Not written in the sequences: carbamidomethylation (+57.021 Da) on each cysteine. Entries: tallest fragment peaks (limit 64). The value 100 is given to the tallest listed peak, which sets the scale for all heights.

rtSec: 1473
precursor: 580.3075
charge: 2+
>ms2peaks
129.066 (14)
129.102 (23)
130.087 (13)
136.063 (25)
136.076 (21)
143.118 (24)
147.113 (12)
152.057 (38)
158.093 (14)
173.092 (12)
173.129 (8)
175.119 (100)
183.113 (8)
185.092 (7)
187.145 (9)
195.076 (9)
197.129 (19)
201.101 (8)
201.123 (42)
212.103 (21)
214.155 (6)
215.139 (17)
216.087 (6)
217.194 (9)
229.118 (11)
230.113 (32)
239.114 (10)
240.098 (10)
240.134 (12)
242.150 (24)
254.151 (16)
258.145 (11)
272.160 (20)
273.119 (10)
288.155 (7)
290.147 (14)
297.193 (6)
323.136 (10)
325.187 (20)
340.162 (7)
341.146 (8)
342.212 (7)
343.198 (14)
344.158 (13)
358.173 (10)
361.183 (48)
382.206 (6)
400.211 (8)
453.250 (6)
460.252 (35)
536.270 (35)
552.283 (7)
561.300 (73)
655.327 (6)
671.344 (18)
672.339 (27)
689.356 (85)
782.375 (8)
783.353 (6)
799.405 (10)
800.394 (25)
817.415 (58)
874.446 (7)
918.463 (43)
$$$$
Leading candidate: AGLTQQTVADR
Conf.: very strong
Modified residues: none
Error: +1.0 ppm
Share of listed intensity explained: 71%
Backbone bonds with an ion: 9 of 10
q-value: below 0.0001
Species: Proteus mirabilis
Measured neutral mass: 1158.600 Da
Order not shown by the fragments: A1-G2
Annotation: {"y1": 175.119, "y2": 290.147, "y3": 361.183, "y4": 460.252, "y5": 561.300, "y6": 689.356, "y7": 817.415, "y8": 918.463, "b2": 129.066, "b3": 242.150, "b4": 343.198, "y1-NH3": 158.093, "y2-NH3": 273.119, "y3-NH3": 344.158, "y6-H2O": 671.344, "y7-H2O": 799.405, "y7-NH3": 800.394, "y7-H2O^2+": 400.211, "y10-NH3^2+": 536.270, "b4-H2O": 325.187, "b5-H2O": 453.250, "a3": 214.155, "internal-TV-CO": 173.129, "internal-TV-H2O": 183.113, "internal-LT-CO": 187.145, "internal-LT-H2O": 197.129, "internal-TV": 201.123, "internal-TQ-H2O": 212.103, "internal-LT": 215.139, "internal-TQ": 230.113, "internal-GLT-H2O": 254.151, "internal-GLT": 272.160, "internal-TQQ-H2O": 340.162, "internal-TQQ": 358.173}

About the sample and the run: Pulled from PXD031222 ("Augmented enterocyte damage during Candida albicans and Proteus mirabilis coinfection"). Species listed for the study: Candida albicans and Proteus mirabilis HI4320. Pellets were bead-beaten in SDS lysis buffer; supernatants were concentrated on C4 SPE. Proteins were reduced, alkylated, acetone-precipitated and digested with trypsin/LysC. Nano-LC on a 50 cm C18 column, positive ESI, Q Exactive HF data-dependent Top15 HCD, label-free. Sample details: strain: HI4320; medium: KBM cell culture medium; treatment: none (unconditioned medium); time: 5 h. The digesting enzyme was trypsin. Analysis was carried out on Q Exactive HF.